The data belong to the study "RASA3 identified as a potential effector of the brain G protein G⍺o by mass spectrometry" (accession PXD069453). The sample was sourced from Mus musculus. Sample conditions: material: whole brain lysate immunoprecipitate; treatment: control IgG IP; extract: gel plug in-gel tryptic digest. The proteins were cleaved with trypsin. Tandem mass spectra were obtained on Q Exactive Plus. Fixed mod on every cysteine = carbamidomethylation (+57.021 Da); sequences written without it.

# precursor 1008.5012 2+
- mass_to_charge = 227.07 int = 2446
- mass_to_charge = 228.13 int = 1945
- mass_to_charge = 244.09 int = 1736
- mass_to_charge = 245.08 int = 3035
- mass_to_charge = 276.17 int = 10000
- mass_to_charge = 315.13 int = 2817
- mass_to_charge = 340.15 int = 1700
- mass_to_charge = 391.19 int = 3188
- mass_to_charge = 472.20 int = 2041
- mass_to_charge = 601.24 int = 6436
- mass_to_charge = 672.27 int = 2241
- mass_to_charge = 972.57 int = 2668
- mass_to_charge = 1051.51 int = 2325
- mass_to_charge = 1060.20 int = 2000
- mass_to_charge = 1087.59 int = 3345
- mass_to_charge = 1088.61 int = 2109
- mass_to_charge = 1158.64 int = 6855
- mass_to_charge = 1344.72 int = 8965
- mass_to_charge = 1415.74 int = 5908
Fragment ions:
227.07	b2-H2O
228.13	int LN
244.09	int NE
245.08	b2
276.17	y2
315.13	int NEA
340.15	b3-H2O
391.19	y3
472.20	b4
601.24	b5
672.27	b6
972.57	y8
1087.59	y9
1158.64	y10
1344.72	y11
1415.74	y12
Plausible peptides:
#1 (+42.01)-DSLNEAWADLLELLDTR	high
Elemental formula: C88H138N22O32
Calculated monoisotopic mass: 2014.9848 Da
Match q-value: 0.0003
Organism: Mus musculus